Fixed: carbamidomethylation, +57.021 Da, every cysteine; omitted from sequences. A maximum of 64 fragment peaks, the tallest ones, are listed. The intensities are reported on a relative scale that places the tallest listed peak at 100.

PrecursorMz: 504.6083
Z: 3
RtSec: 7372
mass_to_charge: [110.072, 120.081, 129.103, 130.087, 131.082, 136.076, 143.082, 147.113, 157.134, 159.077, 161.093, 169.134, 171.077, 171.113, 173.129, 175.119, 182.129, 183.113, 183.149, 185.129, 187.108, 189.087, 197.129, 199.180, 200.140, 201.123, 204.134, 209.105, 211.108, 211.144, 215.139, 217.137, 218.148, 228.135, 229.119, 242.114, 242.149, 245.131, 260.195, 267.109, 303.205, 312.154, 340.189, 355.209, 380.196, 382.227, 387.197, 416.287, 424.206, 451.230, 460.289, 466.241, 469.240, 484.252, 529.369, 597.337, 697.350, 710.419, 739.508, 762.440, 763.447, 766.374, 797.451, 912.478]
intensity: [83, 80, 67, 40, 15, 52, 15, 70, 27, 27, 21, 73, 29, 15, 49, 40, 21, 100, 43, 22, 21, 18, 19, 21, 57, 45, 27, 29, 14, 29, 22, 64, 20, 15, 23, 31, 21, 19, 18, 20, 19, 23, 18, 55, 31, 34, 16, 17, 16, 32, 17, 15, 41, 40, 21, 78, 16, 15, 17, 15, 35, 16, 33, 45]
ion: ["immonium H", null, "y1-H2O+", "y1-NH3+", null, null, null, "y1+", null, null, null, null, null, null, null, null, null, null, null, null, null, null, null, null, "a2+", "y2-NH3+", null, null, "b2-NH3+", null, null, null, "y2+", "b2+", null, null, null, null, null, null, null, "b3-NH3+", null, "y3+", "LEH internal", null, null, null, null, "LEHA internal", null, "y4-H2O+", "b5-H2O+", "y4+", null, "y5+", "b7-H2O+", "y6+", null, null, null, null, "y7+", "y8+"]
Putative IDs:
- QVTSALDSLLEHAK (confidence 99%)
Mods: none
Elemental formula: C65H110N18O23
Theoretical neutral mass: 1510.7991 Da
Matched intensity: 40%
Bonds covered: 9 of 13
Protein match: FERM domain-containing protein (tln-1, G5EGK1)
Protein positions: 805-818
Stretches of unproven order: Q1-V2, T3-L6

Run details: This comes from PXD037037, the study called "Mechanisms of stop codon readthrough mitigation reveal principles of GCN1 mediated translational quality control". The study covers Caenorhabditis elegans and Homo sapiens. Protease: trypsin. Fragmentation was carried out by HCD, with Q Exactive HF as the instrument.